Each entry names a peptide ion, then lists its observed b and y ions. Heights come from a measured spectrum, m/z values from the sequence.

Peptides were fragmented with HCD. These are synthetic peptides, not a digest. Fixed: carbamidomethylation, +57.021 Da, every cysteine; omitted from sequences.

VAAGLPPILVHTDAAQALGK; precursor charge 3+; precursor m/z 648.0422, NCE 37
(147.113, 0.35) y1
(171.113, 1.00) b2
(204.134, 0.77) y2
(242.150, 0.36) b3
(299.171, 0.36) b4
(317.218, 0.32) y3
(388.255, 0.22) y4
(506.265, 0.07) y10²⁺
(516.314, 0.11) y5
(658.388, 0.17) y7
(717.409, 0.25) y14²⁺
(765.936, 0.94) y15²⁺
(773.415, 0.09) y8
(874.463, 0.33) y9
(1011.522, 0.53) y10
(1110.590, 0.14) y11
(1223.674, 0.14) y12
(1433.811, 0.19) y14

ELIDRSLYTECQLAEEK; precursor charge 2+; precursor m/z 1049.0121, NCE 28
(147.113, 0.30) y1
(243.134, 0.13) b2
(276.155, 0.77) y2
(405.198, 0.52) y3
(476.235, 0.74) y4
(589.319, 0.37) y5
(627.346, 0.15) b5
(690.827, 0.14) b11²⁺
(717.378, 0.11) y6
(754.856, 0.42) b12²⁺
(811.398, 0.44) b13²⁺
(813.893, 1.00) y13²⁺
(827.462, 0.33) b7
(846.917, 0.15) b14²⁺
(871.407, 0.19) y14²⁺
(877.408, 0.29) y7
(927.949, 0.20) y15²⁺
(984.491, 0.45) y16²⁺
(990.525, 0.73) b8
(1006.451, 0.23) y8
(1091.573, 0.34) b9
(1107.499, 0.30) y9
(1220.616, 0.69) b10
(1270.562, 0.24) y10
(1380.646, 0.21) b11
(1508.705, 0.71) b12
(1621.789, 0.67) b13
(1692.826, 0.47) b14
(1821.869, 0.75) b15
(1950.911, 0.31) b16

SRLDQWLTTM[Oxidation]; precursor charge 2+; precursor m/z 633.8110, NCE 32
(166.053, 1.00) y1
(244.140, 0.02) b2
(267.101, 0.64) y2
(368.149, 0.16) y3
(393.698, 0.04) b6²⁺
(450.240, 0.03) b7²⁺
(472.251, 0.28) b4
(500.764, 0.05) b8²⁺
(600.310, 0.26) b5
(786.389, 0.47) b6
(899.473, 0.67) b7
(1000.521, 0.33) b8
(1101.569, 0.15) b9

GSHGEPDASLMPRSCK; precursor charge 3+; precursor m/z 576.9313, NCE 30
(147.113, 0.14) y1
(282.120, 0.15) b3
(307.143, 0.02) y2
(324.168, 0.10) y5²⁺
(339.141, 0.08) b4
(376.154, 0.06) b8²⁺
(389.689, 0.10) y6²⁺
(419.670, 0.12) b9²⁺
(446.231, 0.09) y7²⁺
(468.184, 0.25) b5
(489.747, 0.07) y8²⁺
(525.265, 0.15) y9²⁺
(631.305, 0.53) y11²⁺
(647.329, 1.00) y5
(680.263, 0.15) b7
(695.826, 0.03) y12²⁺
(724.337, 0.27) y13²⁺
(751.301, 0.16) b8
(778.370, 0.41) y6
(792.867, 0.08) y14²⁺
(838.333, 0.22) b9
(891.454, 0.14) y7
(951.417, 0.19) b10
(978.486, 0.15) y8
(1049.523, 0.04) y9
(1082.457, 0.03) b11

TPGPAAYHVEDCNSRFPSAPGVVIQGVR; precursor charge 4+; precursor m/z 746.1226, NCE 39
(175.119, 0.97) y1
(199.108, 0.43) b2
(256.129, 0.17) b3
(274.187, 0.05) y2
(331.209, 0.43) y3
(398.193, 0.10) b8²⁺
(424.219, 0.05) b5
(459.267, 0.74) y4
(462.785, 0.10) y9²⁺
(495.256, 0.05) b6
(572.352, 1.00) y5
(658.320, 0.18) b7
(671.420, 0.75) y6
(770.488, 0.13) y7
(775.390, 0.07) y21³⁺
(785.447, 0.09) y15²⁺
(795.378, 0.07) b8
(827.510, 0.46) y8
(842.468, 0.04) y16²⁺
(922.483, 0.39) y17²⁺
(924.562, 0.44) y9
(979.997, 0.23) y18²⁺
(993.942, 0.06) b18²⁺
(995.600, 0.08) y10
(1044.518, 0.41) y19²⁺
(1094.052, 0.30) y20²⁺
(1106.497, 0.06) b21²⁺
(1179.684, 0.29) y12
(1244.114, 0.06) y22²⁺
(1326.753, 0.10) y13

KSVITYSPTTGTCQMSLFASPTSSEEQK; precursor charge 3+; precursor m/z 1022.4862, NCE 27
(147.113, 0.07) y1
(428.287, 0.18) b4
(533.257, 0.05) y4
(620.289, 0.06) y5
(692.398, 0.18) b6
(707.321, 0.05) y6
(762.872, 0.20) b14²⁺
(779.430, 0.29) b7
(828.392, 0.07) b15²⁺
(876.483, 0.09) b8
(905.421, 0.98) y8
(928.450, 0.17) b17²⁺
(992.453, 1.00) y9
(1063.490, 0.88) y10
(1144.015, 0.09) y21²⁺
(1210.559, 0.70) y11
(1236.647, 0.08) b12
(1323.643, 0.16) y12
(1410.675, 0.22) y13
(1655.777, 0.07) b15

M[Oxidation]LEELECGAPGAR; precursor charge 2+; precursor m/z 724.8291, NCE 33
(175.119, 0.18) y1
(246.156, 0.03) y2
(261.127, 0.70) b2
(303.178, 0.05) y3
(344.663, 0.01) y7²⁺
(390.169, 0.52) b3
(400.230, 1.00) y4
(471.267, 0.11) y5
(519.212, 0.21) b4
(528.289, 0.36) y6
(632.296, 0.04) b5
(688.320, 0.55) y7
(761.339, 0.02) b6
(817.362, 0.53) y8
(930.446, 0.30) y9
(1059.489, 0.23) y10
(1188.531, 0.20) y11
(1301.615, 0.01) y12

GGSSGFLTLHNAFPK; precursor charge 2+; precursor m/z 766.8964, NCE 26
(115.050, 0.01) b2
(147.113, 0.05) y1
(202.082, 0.03) b3
(244.166, 1.00) y2
(289.114, 0.02) b4
(346.136, 0.05) b5
(391.234, 0.16) y3
(462.271, 0.06) y4
(464.256, 0.02) y8²⁺
(493.204, 0.10) b6
(520.798, 0.05) y9²⁺
(571.783, 0.03) b12²⁺
(576.314, 0.17) y5
(594.332, 0.11) y10²⁺
(606.288, 0.10) b7
(622.843, 0.17) y11²⁺
(645.317, 0.02) b13²⁺
(666.359, 0.19) y12²⁺
(693.844, 0.02) b14²⁺
(707.336, 0.06) b8
(709.875, 0.14) y13²⁺
(713.373, 0.37) y6
(738.386, 0.04) y14²⁺
(820.420, 0.04) b9
(826.457, 0.26) y7
(927.505, 0.58) y8
(957.479, 0.12) b10
(1040.589, 0.42) y9
(1071.522, 0.05) b11
(1142.559, 0.16) b12
(1187.657, 0.11) y10
(1244.679, 0.12) y11
(1289.627, 0.62) b13
(1331.711, 0.03) y12

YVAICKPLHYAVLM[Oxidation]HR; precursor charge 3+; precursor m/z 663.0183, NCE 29
(175.119, 0.26) y1
(230.110, 0.02) y3²⁺
(263.139, 0.43) b2
(312.178, 0.04) y2
(334.176, 0.31) b3
(521.766, 0.06) y8²⁺
(572.297, 0.10) y4
(623.326, 0.04) b10²⁺
(626.835, 0.15) y10²⁺
(671.366, 0.10) y5
(690.882, 0.12) y11²⁺
(742.403, 0.23) y6
(770.897, 0.32) y12²⁺
(827.439, 0.25) y13²⁺
(862.958, 1.00) y14²⁺
(905.466, 0.17) y7
(912.492, 0.04) y15²⁺
(1042.525, 0.07) y8
(1252.662, 0.16) y10

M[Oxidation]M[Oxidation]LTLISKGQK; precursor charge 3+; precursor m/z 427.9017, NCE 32
(147.113, 0.25) y1
(230.648, 0.02) y4²⁺
(274.164, 0.15) y5²⁺
(275.171, 0.01) y2
(295.078, 0.19) b2
(330.706, 0.12) y6²⁺
(332.193, 0.50) y3
(387.248, 0.08) y7²⁺
(408.162, 0.13) b3
(437.771, 0.27) y8²⁺
(460.288, 0.18) y4
(494.314, 0.21) y9²⁺
(509.210, 0.22) b4
(547.320, 1.00) y5
(622.294, 0.07) b5
(660.404, 0.48) y6
(773.488, 0.18) y7
(874.536, 0.10) y8

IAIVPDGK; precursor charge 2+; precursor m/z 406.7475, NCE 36
(147.113, 0.03) y1
(185.128, 0.29) b2
(204.134, 0.49) y2
(208.611, 0.01) y4²⁺
(258.145, 0.01) y5²⁺
(298.213, 0.03) b3
(319.161, 0.21) y3
(416.214, 1.00) y4
(515.282, 0.13) y5
(628.366, 0.02) y6
(699.404, 0.03) y7

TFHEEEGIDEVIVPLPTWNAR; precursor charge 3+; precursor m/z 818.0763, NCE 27
(175.119, 0.01) y1
(372.693, 0.11) y6²⁺
(386.182, 0.01) b3
(429.235, 0.01) y7²⁺
(472.211, 0.01) b8²⁺
(477.761, 0.14) y8²⁺
(515.225, 0.01) b4
(527.296, 0.09) y9²⁺
(529.725, 0.05) b9²⁺
(546.278, 0.01) y4
(594.246, 0.26) b10²⁺
(643.780, 0.24) b11²⁺
(647.326, 0.01) y5
(700.322, 0.07) b12²⁺
(744.379, 0.27) y6
(749.857, 0.01) b13²⁺
(773.310, 0.03) b6
(830.332, 0.02) b7
(857.463, 0.03) y7
(943.416, 0.06) b8
(954.516, 1.00) y8
(1053.584, 0.13) y9
(1058.443, 0.04) b9
(1166.668, 0.05) y10
(1187.485, 0.18) b10
(1286.554, 0.23) b11
(1399.638, 0.09) b12
(1498.706, 0.06) b13